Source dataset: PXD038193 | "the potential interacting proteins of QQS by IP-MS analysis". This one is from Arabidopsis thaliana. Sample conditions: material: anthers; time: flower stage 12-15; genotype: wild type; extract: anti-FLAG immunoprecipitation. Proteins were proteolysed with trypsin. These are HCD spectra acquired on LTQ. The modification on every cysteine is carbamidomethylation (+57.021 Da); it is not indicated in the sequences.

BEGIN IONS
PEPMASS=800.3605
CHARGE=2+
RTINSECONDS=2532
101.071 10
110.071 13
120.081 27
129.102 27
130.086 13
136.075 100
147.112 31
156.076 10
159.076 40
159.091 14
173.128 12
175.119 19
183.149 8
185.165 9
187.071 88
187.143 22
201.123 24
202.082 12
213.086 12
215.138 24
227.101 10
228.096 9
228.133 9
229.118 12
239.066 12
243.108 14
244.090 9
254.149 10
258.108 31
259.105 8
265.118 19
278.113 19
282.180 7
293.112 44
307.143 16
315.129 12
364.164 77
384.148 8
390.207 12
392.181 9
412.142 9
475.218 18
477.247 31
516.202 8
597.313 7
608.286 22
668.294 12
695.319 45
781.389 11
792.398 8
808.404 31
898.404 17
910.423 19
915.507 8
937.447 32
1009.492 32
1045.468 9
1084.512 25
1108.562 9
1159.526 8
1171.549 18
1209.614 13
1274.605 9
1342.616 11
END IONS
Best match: DAAGNSFELSMIGCK (confident)
Modified residues: only the fixed ones
Elemental formula: C66H106N18O24S2
Monoisotopic mass: 1598.7069 Da
Precursor error: -0.3 ppm
Explained intensity: 52%
Bond coverage: 13 of 14
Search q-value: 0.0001
Neutral mass: 1598.706 Da
Marked peaks: {"147.112": "y1", "307.143": "y2", "364.164": "y3", "477.247": "y4", "608.286": "y5", "695.319": "y6", "808.404": "y7", "937.447": "y8", "1084.512": "y9", "1171.549": "y10", "1342.616": "y12", "187.071": "b2", "258.108": "b3", "315.129": "b4", "516.202": "b6", "129.102": "y1-H2O", "130.086": "y1-NH3", "412.142": "b5-NH3", "159.076": "a2", "173.128": "int LS-CO", "201.123": "int LS", "202.082": "int NS", "243.108": "int AGN", "259.105": "int GNS", "120.081": "imm. F"}